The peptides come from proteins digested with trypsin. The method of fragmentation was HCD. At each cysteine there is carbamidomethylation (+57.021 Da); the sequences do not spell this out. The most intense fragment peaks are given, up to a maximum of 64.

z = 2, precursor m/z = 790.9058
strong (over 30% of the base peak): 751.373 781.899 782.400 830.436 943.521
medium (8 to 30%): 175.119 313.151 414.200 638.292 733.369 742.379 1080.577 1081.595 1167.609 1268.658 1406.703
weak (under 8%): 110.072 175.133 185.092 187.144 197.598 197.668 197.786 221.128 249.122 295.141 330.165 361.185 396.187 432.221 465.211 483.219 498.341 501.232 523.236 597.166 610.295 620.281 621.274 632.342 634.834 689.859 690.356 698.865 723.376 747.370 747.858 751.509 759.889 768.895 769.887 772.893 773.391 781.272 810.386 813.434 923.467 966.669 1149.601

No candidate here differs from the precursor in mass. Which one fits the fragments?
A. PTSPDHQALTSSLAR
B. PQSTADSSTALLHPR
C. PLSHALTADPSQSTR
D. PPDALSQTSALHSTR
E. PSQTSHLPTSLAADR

E, peptide PSQTSHLPTSLAADR. Compare the matched b and y ions: 3 for A, 8 for B, 3 for C, 4 for D and 20 for E.

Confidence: almost certain
Identified fragments: 175.119 -> y1, 361.185 -> y3, 432.221 -> y4, 632.342 -> y6, 830.436 -> y8, 943.521 -> y9, 1080.577 -> y10, 1167.609 -> y11, 1268.658 -> y12, 634.834 -> y12 2+, 698.865 -> y13 2+, 742.379 -> y14 2+, 185.092 -> b2, 313.151 -> b3, 414.200 -> b4, 501.232 -> b5, 638.292 -> b6, 751.373 -> b7, 1149.601 -> b11, 1406.703 -> b14, 689.859 -> y13-H2O 2+, 690.356 -> y13-NH3 2+, 295.141 -> b3-H2O, 396.187 -> b4-H2O, 483.219 -> b5-H2O, 620.281 -> b6-H2O, 733.369 -> b7-H2O, 610.295 -> a6, 723.376 -> a7, 781.899 -> parent-H2O 2+, 782.400 -> parent-NH3 2+, 110.072 -> H immonium